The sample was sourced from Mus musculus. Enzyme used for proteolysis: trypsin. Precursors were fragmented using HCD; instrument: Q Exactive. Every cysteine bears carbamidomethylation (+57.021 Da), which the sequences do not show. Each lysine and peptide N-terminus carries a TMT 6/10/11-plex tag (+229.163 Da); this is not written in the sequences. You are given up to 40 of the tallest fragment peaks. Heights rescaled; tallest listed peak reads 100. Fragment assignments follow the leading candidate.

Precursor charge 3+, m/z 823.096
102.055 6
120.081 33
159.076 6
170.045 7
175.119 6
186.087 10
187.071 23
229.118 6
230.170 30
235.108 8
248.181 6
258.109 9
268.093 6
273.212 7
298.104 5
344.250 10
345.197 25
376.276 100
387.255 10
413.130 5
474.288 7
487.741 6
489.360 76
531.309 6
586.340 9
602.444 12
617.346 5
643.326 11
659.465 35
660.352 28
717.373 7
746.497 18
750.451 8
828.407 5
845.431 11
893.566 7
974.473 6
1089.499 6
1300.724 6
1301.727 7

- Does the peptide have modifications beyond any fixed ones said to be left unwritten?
  Yes. Modification(s): citrullination on R1.

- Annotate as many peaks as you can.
  102.055 is immonium E | 120.081 is immonium F | 159.076 is internal GE-CO | 186.087 is internal GQ | 187.071 is internal GE | 229.118 is internal LD | 230.170 is tag ion | 235.108 is internal FS | 258.109 is internal QE | 376.276 is y1 | 387.255 is b1 | 474.288 is b2 | 487.741 is b7 2+ | 489.360 is y2 | 531.309 is b3 | 602.444 is y3 | 617.346 is y9-NH3 2+ | 643.326 is b4-NH3 | 659.465 is y4 | 660.352 is b4 | 717.373 is b5 | 746.497 is y5 | 828.407 is b6-NH3 | 845.431 is b6 | 893.566 is y6 | 974.473 is b7 | 1089.499 is b8

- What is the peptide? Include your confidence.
  R[Deamidated]SGEGQEDAGELDFSGLLK
Est. probability: 90%
Could also be: n/a